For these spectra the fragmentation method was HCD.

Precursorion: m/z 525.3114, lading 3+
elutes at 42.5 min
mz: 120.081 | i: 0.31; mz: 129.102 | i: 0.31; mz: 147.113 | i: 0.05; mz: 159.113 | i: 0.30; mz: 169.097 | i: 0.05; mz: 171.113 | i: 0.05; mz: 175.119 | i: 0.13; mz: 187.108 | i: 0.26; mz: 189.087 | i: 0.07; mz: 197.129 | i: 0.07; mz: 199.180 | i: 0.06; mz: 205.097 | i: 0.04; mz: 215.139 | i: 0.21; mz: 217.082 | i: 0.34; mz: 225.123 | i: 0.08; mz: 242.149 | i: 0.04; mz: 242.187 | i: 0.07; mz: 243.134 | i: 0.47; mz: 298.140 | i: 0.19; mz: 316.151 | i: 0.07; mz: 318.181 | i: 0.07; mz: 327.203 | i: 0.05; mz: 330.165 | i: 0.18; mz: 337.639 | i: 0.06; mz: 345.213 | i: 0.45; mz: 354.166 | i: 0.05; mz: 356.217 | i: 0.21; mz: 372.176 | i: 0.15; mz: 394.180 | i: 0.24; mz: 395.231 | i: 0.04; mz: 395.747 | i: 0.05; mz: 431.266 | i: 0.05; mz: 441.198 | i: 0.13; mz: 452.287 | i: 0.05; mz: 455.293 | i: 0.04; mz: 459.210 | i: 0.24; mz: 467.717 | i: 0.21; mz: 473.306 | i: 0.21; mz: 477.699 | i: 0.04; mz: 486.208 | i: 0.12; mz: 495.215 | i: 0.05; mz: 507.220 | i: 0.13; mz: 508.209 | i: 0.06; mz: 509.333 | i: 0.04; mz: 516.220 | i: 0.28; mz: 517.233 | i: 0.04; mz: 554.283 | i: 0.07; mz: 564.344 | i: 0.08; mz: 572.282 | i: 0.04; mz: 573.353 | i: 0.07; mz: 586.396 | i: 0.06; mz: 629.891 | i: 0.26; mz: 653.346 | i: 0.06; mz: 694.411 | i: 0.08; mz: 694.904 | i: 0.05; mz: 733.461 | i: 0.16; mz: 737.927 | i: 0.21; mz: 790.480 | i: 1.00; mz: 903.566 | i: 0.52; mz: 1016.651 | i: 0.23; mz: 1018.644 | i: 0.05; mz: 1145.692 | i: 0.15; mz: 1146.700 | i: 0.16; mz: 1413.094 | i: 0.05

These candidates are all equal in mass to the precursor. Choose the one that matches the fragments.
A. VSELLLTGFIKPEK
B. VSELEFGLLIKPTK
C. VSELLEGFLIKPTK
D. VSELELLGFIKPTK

Candidate D. Series b and y, matched ions: 8 for A, 12 for B, 13 for C and 17 for D.

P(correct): 99%
Annotated peaks:
ion	m/z
immonium F	120.08
y1-H2O	129.10
y1	147.11
a2	159.11
b2-H2O	169.10
internal LG	171.11
b2	187.11
internal SE-CO	189.09
internal GF	205.10
internal EL-CO	215.14
internal SE	217.08
internal EL-H2O	225.12
internal IK	242.19
internal EL	243.13
b3-H2O	298.14
b3	316.15
internal LGF	318.18
y3-H2O	327.20
internal SEL	330.17
y3	345.21
internal ELE-H2O	354.17
internal LEL	356.22
internal ELE	372.18
y7^2+	395.75
internal LLGF	431.27
y8^2+	452.29
y4-H2O	455.29
internal SELE	459.21
y4	473.31
y10-H2O^2+	564.34
y10^2+	573.35
y5	586.40
y11^2+	629.89
b6-H2O	653.35
y12^2+	694.41
y6	733.46
y13^2+	737.93
y7	790.48
y8	903.57
y9	1016.65
y10	1145.69
y10 13C	1146.70